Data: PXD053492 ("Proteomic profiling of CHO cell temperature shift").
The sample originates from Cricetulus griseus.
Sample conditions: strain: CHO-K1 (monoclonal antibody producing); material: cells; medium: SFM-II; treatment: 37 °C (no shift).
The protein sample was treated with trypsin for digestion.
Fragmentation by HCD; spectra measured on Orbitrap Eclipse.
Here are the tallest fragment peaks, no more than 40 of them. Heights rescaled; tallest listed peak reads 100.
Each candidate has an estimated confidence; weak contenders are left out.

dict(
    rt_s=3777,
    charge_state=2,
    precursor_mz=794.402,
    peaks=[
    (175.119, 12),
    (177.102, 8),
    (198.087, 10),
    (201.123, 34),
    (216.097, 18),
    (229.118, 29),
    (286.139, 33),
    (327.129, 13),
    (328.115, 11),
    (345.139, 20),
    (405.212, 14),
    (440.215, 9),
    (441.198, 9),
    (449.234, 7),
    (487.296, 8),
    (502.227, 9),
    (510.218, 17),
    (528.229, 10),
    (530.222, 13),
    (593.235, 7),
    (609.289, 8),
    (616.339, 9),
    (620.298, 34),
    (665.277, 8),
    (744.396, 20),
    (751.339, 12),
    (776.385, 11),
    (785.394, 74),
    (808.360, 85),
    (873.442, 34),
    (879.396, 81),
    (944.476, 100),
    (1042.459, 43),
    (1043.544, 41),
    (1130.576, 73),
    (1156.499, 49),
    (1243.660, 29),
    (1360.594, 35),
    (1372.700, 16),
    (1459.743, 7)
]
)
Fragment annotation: y1 at 175.119; b2-H2O at 198.087; internal LS at 201.123; b2 at 216.097; b3-H2O at 327.129; b3-NH3 at 328.115; b3 at 345.139; b4-H2O at 440.215; b4-NH3 at 441.198; y4 at 487.296; b5-NH3 at 528.229; y5 at 616.339; y6 at 744.396; p-H2O++ at 785.394; y7 at 873.442; y8 at 944.476; y9 at 1043.544; y10 at 1130.576; y11 at 1243.660; y12 at 1372.700; y13 at 1459.743
Candidates, best first:
#1 QSELSVAEQEQALR (0.99)
Mods: none
Monoisotopic mass: 1586.7900 Da
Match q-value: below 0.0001
Residues the ladder does not order: Q11-L13
Probably co-isolated: VEGFNYAGMGNSTNK, 2+, precursor 794.85. Ions: b2 at 229.118; b3 at 286.139; y4 at 449.234; y6 at 620.298; y7 at 751.339; y8 at 808.360; y9 at 879.396; y10 at 1042.459; y11 at 1156.499; y13 at 1360.594